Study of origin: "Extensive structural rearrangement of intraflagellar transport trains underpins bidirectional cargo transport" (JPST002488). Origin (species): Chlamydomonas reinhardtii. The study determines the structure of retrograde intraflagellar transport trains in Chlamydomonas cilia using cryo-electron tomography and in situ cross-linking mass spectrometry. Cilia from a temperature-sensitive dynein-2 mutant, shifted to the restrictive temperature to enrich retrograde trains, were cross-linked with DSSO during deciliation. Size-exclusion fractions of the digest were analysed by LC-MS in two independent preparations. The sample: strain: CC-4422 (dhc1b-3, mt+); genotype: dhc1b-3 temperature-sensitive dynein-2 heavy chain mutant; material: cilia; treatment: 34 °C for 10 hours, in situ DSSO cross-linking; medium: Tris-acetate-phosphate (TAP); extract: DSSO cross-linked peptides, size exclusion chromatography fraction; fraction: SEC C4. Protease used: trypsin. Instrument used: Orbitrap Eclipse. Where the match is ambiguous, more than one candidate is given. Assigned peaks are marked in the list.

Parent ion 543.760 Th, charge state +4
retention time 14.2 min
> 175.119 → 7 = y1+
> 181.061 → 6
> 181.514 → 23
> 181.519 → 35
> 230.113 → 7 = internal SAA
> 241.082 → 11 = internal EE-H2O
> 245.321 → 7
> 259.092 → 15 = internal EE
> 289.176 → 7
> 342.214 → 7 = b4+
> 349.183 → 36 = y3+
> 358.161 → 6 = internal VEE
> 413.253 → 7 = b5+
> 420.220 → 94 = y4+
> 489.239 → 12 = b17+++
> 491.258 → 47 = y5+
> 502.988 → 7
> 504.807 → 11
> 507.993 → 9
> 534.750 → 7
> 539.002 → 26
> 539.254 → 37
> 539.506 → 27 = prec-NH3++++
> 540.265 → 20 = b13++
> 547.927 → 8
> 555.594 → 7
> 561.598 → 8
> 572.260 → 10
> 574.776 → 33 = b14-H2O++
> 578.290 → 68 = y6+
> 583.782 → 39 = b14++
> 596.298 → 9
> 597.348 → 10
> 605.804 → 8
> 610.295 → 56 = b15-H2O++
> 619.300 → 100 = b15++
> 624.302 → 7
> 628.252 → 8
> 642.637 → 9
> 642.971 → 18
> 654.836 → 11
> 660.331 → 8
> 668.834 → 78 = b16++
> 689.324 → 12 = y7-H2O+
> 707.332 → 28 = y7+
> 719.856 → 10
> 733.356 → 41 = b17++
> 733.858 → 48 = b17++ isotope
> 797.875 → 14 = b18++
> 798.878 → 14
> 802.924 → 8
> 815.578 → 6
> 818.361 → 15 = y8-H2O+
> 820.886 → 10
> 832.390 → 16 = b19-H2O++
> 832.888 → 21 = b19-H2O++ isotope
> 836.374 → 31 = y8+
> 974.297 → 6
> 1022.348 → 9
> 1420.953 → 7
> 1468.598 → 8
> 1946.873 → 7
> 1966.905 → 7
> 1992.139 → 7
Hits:
1) KAAAAAGSGHAGESAVEESAASSR, 99%
Molecular formula: C86H142N30O36
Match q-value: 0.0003
Neutral mass: 2171.011 Da
Order taken from the database: K1-A4, A6-E13